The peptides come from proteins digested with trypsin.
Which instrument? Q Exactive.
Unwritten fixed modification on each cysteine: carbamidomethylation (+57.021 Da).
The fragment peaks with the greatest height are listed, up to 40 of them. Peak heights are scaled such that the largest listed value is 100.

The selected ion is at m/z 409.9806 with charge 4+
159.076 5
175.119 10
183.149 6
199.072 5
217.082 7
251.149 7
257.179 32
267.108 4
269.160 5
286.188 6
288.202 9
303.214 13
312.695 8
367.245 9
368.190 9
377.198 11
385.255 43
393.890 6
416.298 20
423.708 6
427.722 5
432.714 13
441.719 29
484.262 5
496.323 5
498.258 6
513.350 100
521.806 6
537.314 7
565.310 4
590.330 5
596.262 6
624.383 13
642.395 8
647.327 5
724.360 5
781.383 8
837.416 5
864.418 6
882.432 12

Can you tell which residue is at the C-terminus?
Lysine (K)

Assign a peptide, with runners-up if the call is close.
#1 TGKLHESELEPIRK [high, 99%]

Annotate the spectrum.
  159.076 b2
  199.072 int(ES-H2O)
  217.082 int(ES)
  251.149 int(LH)
  257.179 y4²⁺
  267.108 int(HE)
  269.160 b5²⁺
  286.188 y2-NH3
  303.214 y2
  312.695 y5-H2O²⁺
  367.245 int(PIR)
  368.190 b7-H2O²⁺
  377.198 b7²⁺
  416.298 y3
  432.714 b8-H2O²⁺
  441.719 b8²⁺
  496.323 y4-NH3
  498.258 b9²⁺
  513.350 y4
  537.314 b5
  624.383 y5-H2O
  642.395 y5
  864.418 b8-H2O
  882.432 b8

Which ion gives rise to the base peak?
The identity of the m/z 513.350 peak is y4: the last 4 residues (PIRK), charge 1+.